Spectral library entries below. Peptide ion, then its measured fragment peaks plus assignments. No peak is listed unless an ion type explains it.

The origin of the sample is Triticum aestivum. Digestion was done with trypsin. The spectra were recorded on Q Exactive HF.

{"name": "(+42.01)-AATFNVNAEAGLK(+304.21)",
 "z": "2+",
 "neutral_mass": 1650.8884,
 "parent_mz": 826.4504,
 "m_z": [268.129, 451.314, 286.139, 621.420, 185.092, 415.197, 692.454, 1006.572, 892.532, 363.166, 262.118, 258.145, 646.318, 305.209, 529.241, 821.499, 1105.641, 803.489, 564.397, 157.097, 433.207],
 "intensity": [1000, 705, 574, 486, 407, 401, 350, 297, 223, 204, 195, 170, 157, 151, 145, 137, 130, 117, 102, 100, 99],
 "ann": ["b3-H2O", "y1", "b3", "y3", "b2", "b4-H2O", "y4", "y7", "y6", "TFN internal", "FN internal", "a3", "b6", "intact tag", "b5-H2O", "y5", "y8", "y5-H2O", "y2", "a2", "b4"]}
Confidence: 99%

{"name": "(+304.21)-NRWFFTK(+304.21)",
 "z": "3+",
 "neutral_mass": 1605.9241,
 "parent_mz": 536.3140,
 "m_z": [451.314, 159.091, 558.326, 552.362, 288.180, 419.252, 699.429, 744.406, 454.754, 305.208, 891.471],
 "intensity": [1000, 983, 832, 630, 619, 559, 499, 472, 442, 397, 335],
 "ann": ["y1", "imm W", "b2-NH3", "y2", "b2++", "b1", "y3", "b3-NH3", "b4++", "intact tag", "b4-NH3"]}
Confidence: 99%